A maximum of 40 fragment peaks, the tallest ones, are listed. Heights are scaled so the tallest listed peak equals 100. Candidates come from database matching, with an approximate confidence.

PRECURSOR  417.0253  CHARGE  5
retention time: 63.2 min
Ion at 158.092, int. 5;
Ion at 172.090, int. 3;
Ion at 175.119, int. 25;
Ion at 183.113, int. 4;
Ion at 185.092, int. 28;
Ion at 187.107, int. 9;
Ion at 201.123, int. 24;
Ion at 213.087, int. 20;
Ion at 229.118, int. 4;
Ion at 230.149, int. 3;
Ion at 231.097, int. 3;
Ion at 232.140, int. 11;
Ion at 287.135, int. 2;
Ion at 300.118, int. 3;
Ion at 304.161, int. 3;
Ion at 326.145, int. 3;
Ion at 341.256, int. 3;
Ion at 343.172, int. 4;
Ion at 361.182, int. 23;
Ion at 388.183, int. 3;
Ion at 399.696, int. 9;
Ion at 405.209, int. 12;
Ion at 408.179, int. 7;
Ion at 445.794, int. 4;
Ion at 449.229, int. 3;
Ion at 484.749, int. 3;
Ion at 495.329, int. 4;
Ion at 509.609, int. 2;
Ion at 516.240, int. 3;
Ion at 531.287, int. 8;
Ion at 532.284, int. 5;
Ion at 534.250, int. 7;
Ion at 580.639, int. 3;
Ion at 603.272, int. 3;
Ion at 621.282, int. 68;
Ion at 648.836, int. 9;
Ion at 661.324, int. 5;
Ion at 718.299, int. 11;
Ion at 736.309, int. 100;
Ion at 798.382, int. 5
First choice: DLLDVTKTNLAVHEDKNR
Match confidence: confident, 99%
Modified residues: none
Mass error: -0.6 ppm
Explained intensity: 22%
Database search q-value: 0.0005
Order taken from the database: D1-L2, D4-K7, T8-L10, D15-N17
Fragment matches: 158.092 is y1-NH3, 175.119 is y1, 201.123 is a2, 229.118 is b2, 399.696 is y6++, 449.229 is y7++, 484.749 is y8++, 532.284 is y4, 580.639 is y15+++, 648.836 is y11++, 661.324 is y5, 798.382 is y6

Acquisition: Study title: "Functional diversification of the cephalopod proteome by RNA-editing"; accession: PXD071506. The study covers Homo sapiens and Doryteuthis pealeii. Protein digestion was performed with trypsin. Which instrument and fragmentation? Orbitrap Exploris 480 and HCD.